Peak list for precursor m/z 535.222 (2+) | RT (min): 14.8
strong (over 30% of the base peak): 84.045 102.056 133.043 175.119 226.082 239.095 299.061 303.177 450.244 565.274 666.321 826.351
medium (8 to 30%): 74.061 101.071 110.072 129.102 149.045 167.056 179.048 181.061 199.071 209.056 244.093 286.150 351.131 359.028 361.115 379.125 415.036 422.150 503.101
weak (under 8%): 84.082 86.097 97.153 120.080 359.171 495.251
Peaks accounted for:
175.119 → y1 +R
303.177 → y2 +Q
450.244 → y3 +F
565.274 → y4 +D
666.321 → y5 +T
826.351 → y6 +C(cam)
244.093 → b2 +EN
286.150 → y2-17
226.082 → b2-18
102.056 → a1
74.061 → T immonium
84.045 → E-18 immonium
101.071 → Q immonium
120.080 → F immonium
133.043 → C(cam) immonium
Peptide call: ENC(cam)TDFQR (99%)
Formula: C42H64N14O17S
Calculated mass: 1068.4295 Da
Share of listed intensity explained: 62%
Cleavages seen: 6 of 7
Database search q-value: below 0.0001
Protein: L-lactate dehydrogenase (Cytochrome) (Pden_4075, A1B9E7)
Protein positions: 38-45
Taxon: Paracoccus denitrificans
Observed mass: 1068.429 Da
Stretches of unproven order: E1-N2

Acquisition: The sample comes from Paracoccus denitrificans PD1222. The sample: strain: PD1222; material: cells; time: mid-exponential phase; extract: SDS lysate, tryptic peptides (SP3). Enzyme used for proteolysis: trypsin. Instrument used: Q Exactive.